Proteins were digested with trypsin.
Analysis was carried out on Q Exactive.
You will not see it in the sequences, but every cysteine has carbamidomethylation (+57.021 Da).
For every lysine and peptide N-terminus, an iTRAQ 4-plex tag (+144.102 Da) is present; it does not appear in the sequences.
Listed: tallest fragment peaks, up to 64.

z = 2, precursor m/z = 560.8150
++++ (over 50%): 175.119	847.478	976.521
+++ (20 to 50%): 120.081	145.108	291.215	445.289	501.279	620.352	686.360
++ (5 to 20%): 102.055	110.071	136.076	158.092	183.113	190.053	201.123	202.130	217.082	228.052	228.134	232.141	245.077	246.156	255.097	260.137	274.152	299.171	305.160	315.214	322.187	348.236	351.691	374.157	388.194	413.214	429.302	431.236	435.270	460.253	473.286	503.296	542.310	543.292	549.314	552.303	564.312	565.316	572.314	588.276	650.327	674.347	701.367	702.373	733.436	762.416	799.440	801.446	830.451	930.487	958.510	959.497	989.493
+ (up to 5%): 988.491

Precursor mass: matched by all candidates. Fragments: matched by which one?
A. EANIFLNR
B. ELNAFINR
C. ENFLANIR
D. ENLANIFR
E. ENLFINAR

Choice D (ENLANIFR). Matching b and y ions: 5 for A, 7 for B, 6 for C, 13 for D and 9 for E.

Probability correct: 99%
Annotation: 175.12 y1; 847.48 y7; 120.08 imm(F); 686.36 b5; 620.35 y5; 145.11 whole tag; 501.28 b3; 572.31 b4; 388.19 b2; 246.16 a1; 274.15 b1; 733.44 y6; 473.29 a3; 305.16 y2-NH3; 158.09 y1-NH3; 549.31 y4; 435.27 y3; 799.44 b6; 322.19 y2; 299.17 NLA internal; 830.45 y7-NH3; 552.30 parent-NH3++; 102.06 imm(E); 228.13 NL internal; 413.21 NLAN internal